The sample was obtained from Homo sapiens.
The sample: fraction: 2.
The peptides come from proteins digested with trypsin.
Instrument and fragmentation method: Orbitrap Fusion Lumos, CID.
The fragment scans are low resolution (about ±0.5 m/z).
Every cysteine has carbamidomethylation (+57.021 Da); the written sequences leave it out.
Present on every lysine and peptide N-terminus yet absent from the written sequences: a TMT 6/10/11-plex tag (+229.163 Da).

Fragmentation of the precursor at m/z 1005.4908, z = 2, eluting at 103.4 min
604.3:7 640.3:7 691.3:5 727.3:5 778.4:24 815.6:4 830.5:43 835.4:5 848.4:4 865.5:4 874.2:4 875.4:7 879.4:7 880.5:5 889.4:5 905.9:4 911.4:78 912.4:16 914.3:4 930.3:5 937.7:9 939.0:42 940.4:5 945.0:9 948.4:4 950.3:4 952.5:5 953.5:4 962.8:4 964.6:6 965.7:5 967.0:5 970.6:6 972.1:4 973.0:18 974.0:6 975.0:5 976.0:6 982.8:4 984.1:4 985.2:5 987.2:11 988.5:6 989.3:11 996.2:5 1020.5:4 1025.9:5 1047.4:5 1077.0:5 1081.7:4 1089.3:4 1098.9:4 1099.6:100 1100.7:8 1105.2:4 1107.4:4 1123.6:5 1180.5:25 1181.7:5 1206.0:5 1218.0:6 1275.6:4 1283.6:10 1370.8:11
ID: ILDQMPATPSSPM[+15.9949]YVD
Conf.: 90%
Mods: oxidation on M13
Precursor error: -0.9 ppm
Intensity explained: 47%
Bond coverage: 4 of 15
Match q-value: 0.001
Source protein: Dual specificity mitogen-activated protein kinase kinase 4 (MAP2K4, P45985)
Location: 384-399
Organism: Homo sapiens
Residues whose order the peaks leave open: I1-M5, P6-T8, P9-S10, P12-D16
Peak labels: 640.3 = y(5) | 727.3 = y(6) | 830.5 = b(5) | 911.4 = y(8) | 912.4 = y(8) 13C | 970.6 = a(7) | 1099.6 = b(8) | 1100.7 = b(8) 13C | 1180.5 = y(11) | 1283.6 = b(10) | 1370.8 = b(11)